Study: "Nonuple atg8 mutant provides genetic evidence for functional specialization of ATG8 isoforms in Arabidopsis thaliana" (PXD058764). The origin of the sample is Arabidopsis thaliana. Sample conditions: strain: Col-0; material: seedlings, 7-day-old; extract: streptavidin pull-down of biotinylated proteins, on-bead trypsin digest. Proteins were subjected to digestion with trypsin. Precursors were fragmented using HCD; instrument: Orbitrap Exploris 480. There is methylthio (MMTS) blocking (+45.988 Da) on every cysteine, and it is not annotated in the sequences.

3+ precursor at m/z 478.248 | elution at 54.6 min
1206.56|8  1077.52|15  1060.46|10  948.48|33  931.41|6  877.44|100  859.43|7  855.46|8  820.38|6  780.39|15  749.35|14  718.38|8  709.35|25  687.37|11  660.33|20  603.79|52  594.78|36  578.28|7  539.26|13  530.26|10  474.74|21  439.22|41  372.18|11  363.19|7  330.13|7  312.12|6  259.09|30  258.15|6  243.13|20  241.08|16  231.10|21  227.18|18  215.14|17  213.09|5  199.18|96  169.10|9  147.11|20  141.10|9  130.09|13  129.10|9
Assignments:
y1 147.11
y6 709.35
y7 780.39
y8 877.44
y8²⁺ 439.22
y9 948.48
y9²⁺ 474.74
y10 1077.52
y10²⁺ 539.26
y11 1206.56
y11²⁺ 603.79
y12²⁺ 660.33
b2 227.18
y1-H2O 129.10
y1-NH3 130.09
y8-H2O 859.43
y10-H2O²⁺ 530.26
y11-H2O²⁺ 594.78
a2 199.18
internal AP-CO 141.10
internal AP 169.10
internal IE-CO 215.14
internal EE-CO 231.10
internal EE-H2O 241.08
internal IE 243.13
internal EE 259.09
internal EEA-H2O 312.12
internal EEA 330.13
internal IEE 372.18
Hits:
  IIEEAPAPNISEK plus a sodium ion in place of a proton (+21.982 Da), site not determined, 0.90
Measured neutral mass: 1431.722 Da